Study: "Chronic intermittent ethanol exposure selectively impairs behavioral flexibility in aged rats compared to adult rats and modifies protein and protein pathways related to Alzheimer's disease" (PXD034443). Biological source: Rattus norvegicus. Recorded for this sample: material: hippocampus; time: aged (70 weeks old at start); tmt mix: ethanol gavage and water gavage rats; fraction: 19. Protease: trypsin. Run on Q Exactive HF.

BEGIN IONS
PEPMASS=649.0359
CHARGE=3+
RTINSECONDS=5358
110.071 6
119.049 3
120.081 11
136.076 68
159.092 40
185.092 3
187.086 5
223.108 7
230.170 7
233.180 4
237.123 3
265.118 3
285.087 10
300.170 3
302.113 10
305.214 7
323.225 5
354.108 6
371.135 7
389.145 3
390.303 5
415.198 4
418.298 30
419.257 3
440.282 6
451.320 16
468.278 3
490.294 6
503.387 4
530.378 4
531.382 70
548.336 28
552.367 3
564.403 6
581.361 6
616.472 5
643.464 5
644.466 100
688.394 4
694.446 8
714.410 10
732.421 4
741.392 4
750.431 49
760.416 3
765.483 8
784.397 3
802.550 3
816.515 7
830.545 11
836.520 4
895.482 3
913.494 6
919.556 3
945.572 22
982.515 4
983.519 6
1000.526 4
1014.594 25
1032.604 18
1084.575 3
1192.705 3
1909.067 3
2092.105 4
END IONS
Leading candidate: (+304.21)-LIIWDSYTTN(-17.03)K(+304.21) [more likely than not, 75%]
Observed mass: 1944.086 Da
Identified fragments: 644.466 b3; 531.382 b2; 136.076 Y immonium; 750.431 y4; 159.092 W immonium; 418.298 b1; 548.336 y2; 1014.594 b6-18; 945.572 b5; 1032.604 b6; 451.320 y1; 830.545 b4; 302.113 WD internal; 371.135 WDS-18 internal; 305.214 cleaved tag; 913.494 y5; 390.303 a1; 616.472 a3; 1000.526 y6; 503.387 a2; 415.198 IWD internal; 732.421 y4-18; 982.515 y6-18; 802.550 a4; 265.118 YT internal; 300.170 IW internal; 389.145 WDS internal; 237.123 YT-28 internal; 895.482 y5-18